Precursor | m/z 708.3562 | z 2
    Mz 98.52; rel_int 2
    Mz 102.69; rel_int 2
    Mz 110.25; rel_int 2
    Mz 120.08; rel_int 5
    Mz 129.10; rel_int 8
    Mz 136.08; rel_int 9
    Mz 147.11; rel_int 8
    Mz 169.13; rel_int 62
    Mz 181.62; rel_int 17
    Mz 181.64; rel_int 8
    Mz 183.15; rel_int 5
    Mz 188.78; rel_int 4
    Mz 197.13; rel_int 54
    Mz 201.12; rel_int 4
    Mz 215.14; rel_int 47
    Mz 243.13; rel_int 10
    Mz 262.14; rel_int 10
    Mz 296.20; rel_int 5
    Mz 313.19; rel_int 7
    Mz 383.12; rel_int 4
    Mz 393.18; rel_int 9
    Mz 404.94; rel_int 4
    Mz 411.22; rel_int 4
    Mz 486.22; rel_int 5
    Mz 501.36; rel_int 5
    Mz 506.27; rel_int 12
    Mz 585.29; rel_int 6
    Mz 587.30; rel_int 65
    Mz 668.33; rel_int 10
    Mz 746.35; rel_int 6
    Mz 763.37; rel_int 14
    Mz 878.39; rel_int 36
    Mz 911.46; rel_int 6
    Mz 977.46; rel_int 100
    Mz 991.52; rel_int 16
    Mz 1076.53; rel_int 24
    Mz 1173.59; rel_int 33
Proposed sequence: EIPVVDQELMDK
Probability: 0.99
Alternative assignments: none
Formula: C61H102N14O22S; Share of listed intensity explained: 82%; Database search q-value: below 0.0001
Explained peaks:
    Mz 98.52; rel_int 2; ann ?
    Mz 102.69; rel_int 2; ann ?
    Mz 110.25; rel_int 2; ann ?
    Mz 120.08; rel_int 5; ann ?
    Mz 129.10; rel_int 8; ann y1-H2O
    Mz 136.08; rel_int 9; ann ?
    Mz 147.11; rel_int 8; ann y1
    Mz 169.13; rel_int 62; ann internal PV-CO
    Mz 181.62; rel_int 17; ann ?
    Mz 181.64; rel_int 8; ann ?
    Mz 183.15; rel_int 5; ann ?
    Mz 188.78; rel_int 4; ann ?
    Mz 197.13; rel_int 54; ann internal PV
    Mz 201.12; rel_int 4; ann ?
    Mz 215.14; rel_int 47; ann a2
    Mz 243.13; rel_int 10; ann b2
    Mz 262.14; rel_int 10; ann y2
    Mz 296.20; rel_int 5; ann internal PVV
    Mz 313.19; rel_int 7; ann ?
    Mz 383.12; rel_int 4; ann ?
    Mz 393.18; rel_int 9; ann y3
    Mz 404.94; rel_int 4; ann ?
    Mz 411.22; rel_int 4; ann ?
    Mz 486.22; rel_int 5; ann internal DQEL
    Mz 501.36; rel_int 5; ann ?
    Mz 506.27; rel_int 12; ann y4
    Mz 585.29; rel_int 6; ann ?
    Mz 587.30; rel_int 65; ann y10^2
    Mz 668.33; rel_int 10; ann internal PVVDQE
    Mz 746.35; rel_int 6; ann ?
    Mz 763.37; rel_int 14; ann y6
    Mz 878.39; rel_int 36; ann y7
    Mz 911.46; rel_int 6; ann ?
    Mz 977.46; rel_int 100; ann y8
    Mz 991.52; rel_int 16; ann ?
    Mz 1076.53; rel_int 24; ann y9
    Mz 1173.59; rel_int 33; ann y10

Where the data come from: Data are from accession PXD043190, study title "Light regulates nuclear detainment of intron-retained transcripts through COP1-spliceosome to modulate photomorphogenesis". organism=Arabidopsis thaliana. Recorded for this sample: genotype: DCS2 overexpression (YFP tag); treatment: immunoprecipitation bait DCS2 (YFP tag). Proteins were proteolysed with trypsin. The peptide ions were fragmented by HCD; the mass spectrometer was Orbitrap Fusion.